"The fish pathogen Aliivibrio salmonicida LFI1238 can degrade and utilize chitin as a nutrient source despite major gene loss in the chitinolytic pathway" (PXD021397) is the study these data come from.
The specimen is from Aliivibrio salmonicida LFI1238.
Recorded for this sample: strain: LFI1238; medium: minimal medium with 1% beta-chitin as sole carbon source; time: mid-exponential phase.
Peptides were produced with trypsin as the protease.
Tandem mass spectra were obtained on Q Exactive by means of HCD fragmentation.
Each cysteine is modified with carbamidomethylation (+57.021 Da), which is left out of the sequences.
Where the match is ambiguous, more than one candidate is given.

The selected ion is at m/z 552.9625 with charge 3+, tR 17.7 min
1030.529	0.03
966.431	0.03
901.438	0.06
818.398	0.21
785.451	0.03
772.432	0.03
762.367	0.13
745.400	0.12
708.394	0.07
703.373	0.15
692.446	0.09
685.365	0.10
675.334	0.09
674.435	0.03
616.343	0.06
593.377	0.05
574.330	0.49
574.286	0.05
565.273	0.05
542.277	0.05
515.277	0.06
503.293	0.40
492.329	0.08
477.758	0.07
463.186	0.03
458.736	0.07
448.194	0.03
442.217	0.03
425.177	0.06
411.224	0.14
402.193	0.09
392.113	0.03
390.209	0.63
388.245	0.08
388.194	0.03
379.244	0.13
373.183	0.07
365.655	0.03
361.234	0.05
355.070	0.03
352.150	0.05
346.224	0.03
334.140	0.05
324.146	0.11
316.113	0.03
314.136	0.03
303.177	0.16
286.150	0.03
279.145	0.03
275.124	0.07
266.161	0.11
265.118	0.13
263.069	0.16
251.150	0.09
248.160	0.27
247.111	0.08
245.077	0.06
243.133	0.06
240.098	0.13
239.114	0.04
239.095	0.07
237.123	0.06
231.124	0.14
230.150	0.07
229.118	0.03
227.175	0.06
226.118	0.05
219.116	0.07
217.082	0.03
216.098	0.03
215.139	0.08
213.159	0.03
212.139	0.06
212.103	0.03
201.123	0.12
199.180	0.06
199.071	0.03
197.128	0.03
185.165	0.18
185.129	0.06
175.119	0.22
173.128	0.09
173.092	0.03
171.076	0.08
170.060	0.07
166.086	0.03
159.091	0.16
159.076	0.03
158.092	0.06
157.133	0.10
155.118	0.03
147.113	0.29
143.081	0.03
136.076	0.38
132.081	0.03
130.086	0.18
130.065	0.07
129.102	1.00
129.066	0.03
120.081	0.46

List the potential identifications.
  KHILTVM[+15.9949]DEAISGAR | 99%

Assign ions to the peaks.
175.119: y1, 303.177: y3, 390.209: y4, 503.293: y5, 574.330: y6, 703.373: y7, 818.398: y8, 266.161: b2, 379.244: b3, 492.329: b4, 593.377: b5, 692.446: b6, 477.758: b8^2+, 542.277: b9^2+, 158.092: y1-NH3, 286.150: y3-NH3, 373.183: y4-NH3, 685.365: y7-H2O, 901.438: y9-CH4SO, 361.234: b3-H2O, 674.435: b6-H2O, 216.098: internal SGA, 316.113: internal DEA, 392.113: internal M[+15.9949]DE, 463.186: internal TVM[+15.9949]D

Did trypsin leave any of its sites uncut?
1, located after K1.

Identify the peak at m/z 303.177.
m/z 303.177 is due to y3, that is, the last 3 residues (GAR), charge 1+.

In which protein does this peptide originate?
Polyribonucleotide nucleotidyltransferase (pnp, B6ENE6), residues 532 to 546.

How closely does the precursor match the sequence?
Calc. m/z 552.9628, error -0.5 ppm.